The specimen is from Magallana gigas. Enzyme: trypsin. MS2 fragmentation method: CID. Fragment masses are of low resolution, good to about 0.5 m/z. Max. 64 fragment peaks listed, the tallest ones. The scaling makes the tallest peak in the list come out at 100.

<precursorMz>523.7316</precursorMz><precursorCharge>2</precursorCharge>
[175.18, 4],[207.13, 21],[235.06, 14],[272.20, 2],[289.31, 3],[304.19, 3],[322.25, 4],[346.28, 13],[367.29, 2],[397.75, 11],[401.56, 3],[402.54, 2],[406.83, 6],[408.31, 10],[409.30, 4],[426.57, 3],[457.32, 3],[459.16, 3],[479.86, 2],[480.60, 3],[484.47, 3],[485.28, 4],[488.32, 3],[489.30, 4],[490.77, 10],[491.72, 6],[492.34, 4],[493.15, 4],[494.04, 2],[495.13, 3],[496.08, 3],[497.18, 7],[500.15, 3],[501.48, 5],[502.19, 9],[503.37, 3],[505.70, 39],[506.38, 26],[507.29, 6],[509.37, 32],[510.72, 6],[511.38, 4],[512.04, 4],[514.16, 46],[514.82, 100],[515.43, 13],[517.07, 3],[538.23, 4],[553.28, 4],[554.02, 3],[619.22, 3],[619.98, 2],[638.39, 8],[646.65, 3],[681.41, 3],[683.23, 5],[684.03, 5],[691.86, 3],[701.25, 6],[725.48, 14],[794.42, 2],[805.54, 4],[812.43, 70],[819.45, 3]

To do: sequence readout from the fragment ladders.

Precursor: m/z 523.7316; charge: 2+; neutral mass: 1045.449 Da.

The y series is read from the C-terminus and starts from water plus a proton (19.018):
y1 175.18: +156.16 = R
y2 289.31: +114.13 = N
y3 346.28: +56.97 = G
y4 509.37: +163.09 = Y
y5 638.39: +129.02 = E
y6 725.48: +87.09 = S
y7 812.43: +86.95 = S
From: last y ion; to: whole peptide (MH+); difference: 234.03 = an unassigned stretch

The b-ion series, read from the N-terminus, with a start of 1.007 (one proton):
b ion 235.06: +234.05 = an unassigned stretch
b ion 322.25: +87.19 = S
b ion 409.30: +87.05 = S
b ion 538.23: +128.93 = E

From these steps alone: [234.05 Da]SSEYGNR.

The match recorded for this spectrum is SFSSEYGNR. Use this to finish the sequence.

SF accounts for the 234.05 gap (calc. 234.100).
Peptide mass: 1045.446 Da (calculated).

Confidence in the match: 99%
Fragment annotation:
ion	m/z
precursor-H2O++	514.82
y7	812.43
y4	509.37
a2	207.13
y6	725.48
b2	235.06
y3	346.28
y7-H2O++	397.75
y5	638.39
b3	322.25
b5	538.23
y4-NH3	492.34
y1	175.18
b4	409.30
b3-H2O	304.19
y2	289.31
y2-NH3	272.20
y7-H2O	794.42